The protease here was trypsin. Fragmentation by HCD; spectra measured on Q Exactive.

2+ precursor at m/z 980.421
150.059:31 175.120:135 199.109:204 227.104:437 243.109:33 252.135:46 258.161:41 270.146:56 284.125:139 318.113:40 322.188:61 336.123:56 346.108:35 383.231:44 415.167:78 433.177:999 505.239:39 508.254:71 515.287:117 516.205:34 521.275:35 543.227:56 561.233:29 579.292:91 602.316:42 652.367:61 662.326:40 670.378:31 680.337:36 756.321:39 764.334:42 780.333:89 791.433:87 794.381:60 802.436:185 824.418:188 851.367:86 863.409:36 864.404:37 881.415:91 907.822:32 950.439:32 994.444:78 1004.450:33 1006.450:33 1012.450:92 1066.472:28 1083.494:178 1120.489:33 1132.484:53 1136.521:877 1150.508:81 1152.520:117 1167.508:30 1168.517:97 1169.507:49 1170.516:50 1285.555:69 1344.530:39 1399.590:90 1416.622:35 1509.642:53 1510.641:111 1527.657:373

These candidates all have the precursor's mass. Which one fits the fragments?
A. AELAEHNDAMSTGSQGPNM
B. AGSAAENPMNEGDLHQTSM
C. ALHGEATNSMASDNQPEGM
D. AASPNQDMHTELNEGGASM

ALHGEATNSMASDNQPEGM, candidate C.

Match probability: 0.99
Annotated peaks: 150.06 y1+ | 336.12 y3+ | 433.18 y4+ | 561.23 y5+ | 322.19 b3+ | 508.25 b5+ | 579.29 b6+ | 680.34 b7+ | 794.38 b8+ | 881.42 b9+ | 1012.45 b10+ | 1083.49 b11+ | 1170.52 b12+ | 1285.56 b13+ | 1399.59 b14+ | 1527.66 b15+ | 764.33 b15++ | 318.11 y3-H2O+ | 415.17 y4-H2O+ | 543.23 y5-H2O+ | 662.33 b7-H2O+ | 863.41 b9-H2O+ | 994.44 b10-H2O+ | 1066.47 b11-NH3+ | 1152.52 b12-H2O+ | 1509.64 b15-H2O+ | 1510.64 b15-NH3+ | 199.11 int. PE-CO | 227.10 int. PE | 243.11 int. NQ | 284.13 int. PEG